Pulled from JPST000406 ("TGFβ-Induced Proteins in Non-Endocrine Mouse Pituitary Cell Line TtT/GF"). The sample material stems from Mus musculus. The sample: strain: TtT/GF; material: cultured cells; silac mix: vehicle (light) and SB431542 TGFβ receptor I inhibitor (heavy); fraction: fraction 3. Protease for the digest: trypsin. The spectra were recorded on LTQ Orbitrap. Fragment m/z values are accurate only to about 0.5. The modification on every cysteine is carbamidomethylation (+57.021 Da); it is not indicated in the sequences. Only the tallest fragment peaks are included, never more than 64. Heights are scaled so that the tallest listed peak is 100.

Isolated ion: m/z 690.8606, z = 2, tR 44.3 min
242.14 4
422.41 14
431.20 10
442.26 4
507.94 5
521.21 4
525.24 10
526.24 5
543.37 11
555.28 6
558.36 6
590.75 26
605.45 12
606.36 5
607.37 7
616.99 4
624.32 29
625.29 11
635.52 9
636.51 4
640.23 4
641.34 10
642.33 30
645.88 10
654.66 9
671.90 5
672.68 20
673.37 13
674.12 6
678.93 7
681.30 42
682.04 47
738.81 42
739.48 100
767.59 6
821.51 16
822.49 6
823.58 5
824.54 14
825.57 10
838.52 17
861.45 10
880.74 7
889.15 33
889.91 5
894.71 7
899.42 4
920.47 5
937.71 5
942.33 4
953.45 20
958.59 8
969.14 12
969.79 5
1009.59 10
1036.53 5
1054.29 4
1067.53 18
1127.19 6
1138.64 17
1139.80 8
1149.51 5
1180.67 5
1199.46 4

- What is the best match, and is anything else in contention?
  VTLNDVPCEVTK[Label:13C(6)]
Match confidence: secure

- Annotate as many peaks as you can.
  y5+ 642.33; y7+ 838.52; y8+ 953.45; y9+ 1067.53; y10+ 1180.67; y10++ 590.75; y11++ 641.34; b5+ 543.37; b8+ 899.42; y7-NH3+ 821.51; b5-H2O+ 525.24; y5-H2O+ or b6-H2O+ 624.32; y6+ or b7+ 739.48; precursor-H2O++ 682.04; y7-NH3+ iso1 822.49

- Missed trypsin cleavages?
  No, none.

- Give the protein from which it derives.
  Plexin-B2 (Plxnb2, B2RXS4), residues 933 to 944; it is shared, with other genes numbering 1.